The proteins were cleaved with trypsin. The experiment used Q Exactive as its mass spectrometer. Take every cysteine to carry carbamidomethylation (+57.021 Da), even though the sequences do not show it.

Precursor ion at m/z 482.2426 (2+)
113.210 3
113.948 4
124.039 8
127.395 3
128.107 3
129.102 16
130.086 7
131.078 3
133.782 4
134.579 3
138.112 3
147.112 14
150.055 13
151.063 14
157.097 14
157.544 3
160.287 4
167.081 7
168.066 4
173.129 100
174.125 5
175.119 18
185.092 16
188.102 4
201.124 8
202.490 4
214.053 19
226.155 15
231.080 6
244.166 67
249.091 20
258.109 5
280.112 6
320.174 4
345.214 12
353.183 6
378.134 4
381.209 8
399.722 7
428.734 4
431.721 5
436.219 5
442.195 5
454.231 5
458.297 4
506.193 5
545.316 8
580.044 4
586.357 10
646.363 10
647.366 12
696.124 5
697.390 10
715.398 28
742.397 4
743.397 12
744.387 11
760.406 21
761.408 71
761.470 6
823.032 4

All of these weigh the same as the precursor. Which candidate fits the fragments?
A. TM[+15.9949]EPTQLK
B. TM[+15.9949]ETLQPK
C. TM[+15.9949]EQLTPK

Result: C, TM[+15.9949]EQLTPK.

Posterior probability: 99%
Ion assignments: {"129.102": "y1-H2O+", "130.086": "y1-NH3+", "147.112": "y1+", "185.092": "b2-CH4SO+", "226.155": "y2-H2O+", "231.080": "b2-H2O+", "244.166": "y2+", "249.091": "b2+", "345.214": "y3+", "378.134": "b3+", "399.722": "y7-CH4SO++", "431.721": "y7++", "442.195": "b4-CH4SO+", "458.297": "y4+", "506.193": "b4+", "586.357": "y5+", "697.390": "y6-H2O+", "715.398": "y6+"}